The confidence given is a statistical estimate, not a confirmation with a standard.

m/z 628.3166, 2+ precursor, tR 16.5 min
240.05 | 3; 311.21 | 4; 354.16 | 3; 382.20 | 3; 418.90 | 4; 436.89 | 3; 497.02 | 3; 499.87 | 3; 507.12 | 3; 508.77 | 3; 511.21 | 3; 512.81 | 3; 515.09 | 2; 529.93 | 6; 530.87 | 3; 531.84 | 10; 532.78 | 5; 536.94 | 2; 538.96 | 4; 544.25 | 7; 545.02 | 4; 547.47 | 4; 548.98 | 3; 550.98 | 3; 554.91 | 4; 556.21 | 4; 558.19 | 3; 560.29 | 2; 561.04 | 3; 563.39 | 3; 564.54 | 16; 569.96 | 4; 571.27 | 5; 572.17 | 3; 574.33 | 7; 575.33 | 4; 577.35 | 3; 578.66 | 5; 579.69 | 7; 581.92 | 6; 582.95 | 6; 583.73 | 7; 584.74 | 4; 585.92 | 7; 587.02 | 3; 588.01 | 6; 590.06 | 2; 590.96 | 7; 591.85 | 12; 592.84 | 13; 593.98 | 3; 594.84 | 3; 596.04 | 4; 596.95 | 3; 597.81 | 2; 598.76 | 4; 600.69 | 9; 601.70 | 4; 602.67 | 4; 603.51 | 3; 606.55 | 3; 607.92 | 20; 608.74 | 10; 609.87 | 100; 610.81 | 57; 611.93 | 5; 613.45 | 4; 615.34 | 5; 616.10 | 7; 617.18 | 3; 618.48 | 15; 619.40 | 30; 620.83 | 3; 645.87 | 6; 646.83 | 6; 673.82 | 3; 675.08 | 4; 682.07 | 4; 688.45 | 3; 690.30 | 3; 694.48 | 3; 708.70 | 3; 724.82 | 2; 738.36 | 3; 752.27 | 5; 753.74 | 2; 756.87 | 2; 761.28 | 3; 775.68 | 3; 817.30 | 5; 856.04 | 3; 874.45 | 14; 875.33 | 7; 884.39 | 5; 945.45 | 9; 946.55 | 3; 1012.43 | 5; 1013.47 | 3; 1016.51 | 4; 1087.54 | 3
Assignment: PAAAAGGADSDKPK
How sure: confident, 99%
Modifications: none
Calculated mass: 1254.6204 Da
Intensity explained: 15%
Bonds covered: 7 of 13
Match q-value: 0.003
Source protein: Uncharacterized protein (CHLRE_17g712300v5, A0A2K3CPR2)
Protein's organism: Chlamydomonas reinhardtii
Precursor neutral mass: 1254.619 Da
Peptide ends: one end was not made by the enzyme
Order not shown by the fragments: P1-A2, G6-D9, S10-D11, P13-K14
Marked peaks: y5 574.33 | y9 874.45 | y10 945.45 | y11 1016.51 | y12 1087.54 | b3 240.05 | b4 311.21 | b5 382.20 | b11 884.39 | b12 1012.43 | precursor-H2O(2+) 619.40 | y9 isotope 875.33 | y10 isotope 946.55 | b12 isotope 1013.47

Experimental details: The sample was obtained from Chlamydomonas reinhardtii. Conditions of this sample: run type: fraction series; material: whole cells; fraction: 50. Proteolysis was carried out with trypsin. MS2 fragmentation method: CID. Expect fragment mass errors of up to 0.5 m/z.